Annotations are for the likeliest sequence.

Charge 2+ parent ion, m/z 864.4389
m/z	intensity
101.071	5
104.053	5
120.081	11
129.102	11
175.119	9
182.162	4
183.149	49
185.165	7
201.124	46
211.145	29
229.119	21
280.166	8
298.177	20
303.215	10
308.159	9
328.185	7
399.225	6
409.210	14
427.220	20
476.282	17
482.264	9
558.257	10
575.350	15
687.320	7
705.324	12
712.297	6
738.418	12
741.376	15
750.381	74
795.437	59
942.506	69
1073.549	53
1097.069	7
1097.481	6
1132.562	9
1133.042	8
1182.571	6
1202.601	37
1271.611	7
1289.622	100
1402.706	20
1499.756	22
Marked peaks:
* 175.12 = y(1)
* 476.28 = y(4)
* 575.35 = y(5)
* 738.42 = y(6)
* 795.44 = y(7)
* 942.51 = y(8)
* 1073.55 = y(9)
* 1202.60 = y(10)
* 1289.62 = y(11)
* 1402.71 = y(12)
* 1499.76 = y(13)
* 750.38 = y(13)++
* 229.12 = b(2)
* 1271.61 = y(11)-H2O
* 741.38 = y(13)-H2O++
* 308.16 = b(3)-H2O
* 201.12 = a(2)
* 298.18 = a(3)
* 183.15 = internal PL-CO
* 211.15 = internal PL
* 427.22 = internal PLSE
* 558.26 = internal PLSEM
* 705.32 = internal PLSEMF
* 104.05 = M immonium
* 120.08 = F immonium
Proposed sequence: EVPLSEMFGYVTSLR (prob. 99%)
Modified residues: none
Intensity explained: 85%
Bonds covered: 11 of 14
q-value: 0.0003
Source protein: Elongation factor G (fusA, F0REZ0)
Location: 660-674
Taxon: Cellulophaga lytica
Neutral mass: 1726.863 Da
Residues whose order the peaks leave open: E1-V2, T12-L14

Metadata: Species in the dataset: Cellulophaga lytica and Pseudosulfitobacter pseudonitzschiae. Sample conditions: material: cells from agar colonies; medium: RMAR agar (1.2% agar). Digested with trypsin. Fragmentation was carried out by HCD, with Orbitrap Exploris 480 as the instrument.